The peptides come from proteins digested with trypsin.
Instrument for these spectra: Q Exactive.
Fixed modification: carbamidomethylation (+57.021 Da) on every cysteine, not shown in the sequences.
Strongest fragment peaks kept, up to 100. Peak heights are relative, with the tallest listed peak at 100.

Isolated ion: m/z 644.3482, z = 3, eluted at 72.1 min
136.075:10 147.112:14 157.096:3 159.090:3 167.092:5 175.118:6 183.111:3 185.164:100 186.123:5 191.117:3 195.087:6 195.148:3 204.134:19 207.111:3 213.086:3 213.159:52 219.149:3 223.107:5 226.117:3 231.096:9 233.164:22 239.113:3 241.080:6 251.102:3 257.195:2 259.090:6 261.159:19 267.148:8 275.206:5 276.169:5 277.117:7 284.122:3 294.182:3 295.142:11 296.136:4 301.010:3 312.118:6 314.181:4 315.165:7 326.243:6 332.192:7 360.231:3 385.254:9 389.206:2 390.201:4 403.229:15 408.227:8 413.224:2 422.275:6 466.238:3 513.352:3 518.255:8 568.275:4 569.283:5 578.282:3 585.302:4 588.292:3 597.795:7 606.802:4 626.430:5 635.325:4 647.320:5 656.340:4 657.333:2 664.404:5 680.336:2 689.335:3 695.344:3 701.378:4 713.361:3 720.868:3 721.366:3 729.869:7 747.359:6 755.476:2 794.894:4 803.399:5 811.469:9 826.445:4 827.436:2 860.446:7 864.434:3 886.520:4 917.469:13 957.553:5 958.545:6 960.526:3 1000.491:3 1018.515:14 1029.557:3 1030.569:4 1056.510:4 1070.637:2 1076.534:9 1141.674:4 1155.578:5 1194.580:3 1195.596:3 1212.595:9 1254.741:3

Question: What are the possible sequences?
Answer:
1) LVIFFVGHTGLTQDAQGK, 99%

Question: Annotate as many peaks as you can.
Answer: 147.112 y1+; 157.096 internal VG; 167.092 internal GH-CO; 185.164 a2+; 186.123 y2-H2O+; 195.087 internal GH; 195.148 b2-H2O+; 204.134 y2+; 213.159 b2+; 233.164 internal IF-CO; 239.113 internal HT; 261.159 internal IF; 267.148 internal FF-CO; 295.142 internal FF; 296.136 internal GHT; 314.181 y3-H2O+; 315.165 y3-NH3+; 326.243 b3+; 332.192 y3+; 403.229 y4+; 408.227 internal IFF; 518.255 y5+; 569.283 y11-H2O++; 597.795 y12-H2O++; 606.802 y12++; 656.340 y13++; 720.868 y14-H2O++; 721.366 y14-H2O++ 13C; 729.869 y14++; 747.359 y7+; 794.894 y15-NH3++; 803.399 y15++; 860.446 y8+; 917.469 y9+; 1000.491 y10-H2O+; 1018.515 y10+; 1155.578 y11+; 1194.580 y12-H2O+; 1212.595 y12+

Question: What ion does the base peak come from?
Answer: The peak at m/z 185.164 is assigned to a2+, which represents the first 2 residues (LV), charge 1+, minus CO.

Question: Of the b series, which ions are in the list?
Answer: b2 and b3.

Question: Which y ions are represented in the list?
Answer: y1, y2, y3, y4, y5, y7, y8, y9, y10, y11, y12, y13, y14 and y15.